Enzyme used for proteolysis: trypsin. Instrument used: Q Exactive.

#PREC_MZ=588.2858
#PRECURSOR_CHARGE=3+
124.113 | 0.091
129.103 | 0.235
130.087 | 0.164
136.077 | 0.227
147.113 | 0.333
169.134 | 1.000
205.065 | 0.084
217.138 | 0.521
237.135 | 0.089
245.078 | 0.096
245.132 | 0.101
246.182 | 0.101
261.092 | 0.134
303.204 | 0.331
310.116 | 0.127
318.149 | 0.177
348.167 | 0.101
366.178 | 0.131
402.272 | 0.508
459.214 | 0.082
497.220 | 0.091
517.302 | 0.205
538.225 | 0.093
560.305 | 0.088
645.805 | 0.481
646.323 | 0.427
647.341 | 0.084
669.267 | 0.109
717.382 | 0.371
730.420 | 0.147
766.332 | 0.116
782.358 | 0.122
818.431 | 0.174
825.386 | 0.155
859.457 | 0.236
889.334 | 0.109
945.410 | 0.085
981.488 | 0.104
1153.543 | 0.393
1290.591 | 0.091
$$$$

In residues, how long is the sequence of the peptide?
It contains 16 residues.

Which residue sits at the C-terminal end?
Lysine, i.e. K.

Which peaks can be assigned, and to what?
217.138,a2
402.272,y4
645.805,y12 2+
1153.543,y11
717.382,y7
147.113,y1
303.204,y3
129.103,y1-H2O
136.077,imm(Y)
517.302,y5
818.431,y8
130.087,y1-NH3
825.386,y15 2+
261.092,internal ME
366.178,internal EVH
310.116,internal HGD
782.358,b7
981.488,y9
245.132,b2
348.167,internal EVH-H2O
246.182,y2
245.078,internal ED
497.220,internal MEVH
1290.591,y12
237.135,internal VH
945.410,b8

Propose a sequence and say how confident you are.
LMEVHGDYTAEDVGVK (99%)

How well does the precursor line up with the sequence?
theoretical_mz=588.2821; error=+6.4 ppm.

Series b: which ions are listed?
b2, b7 and b8.

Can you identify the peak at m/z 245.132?
What appears at m/z 245.132 is b2, namely the first 2 residues (LM), charge 1+.

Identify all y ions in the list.
y1, y2, y3, y4, y5, y7, y8, y9, y11, y12 and y15.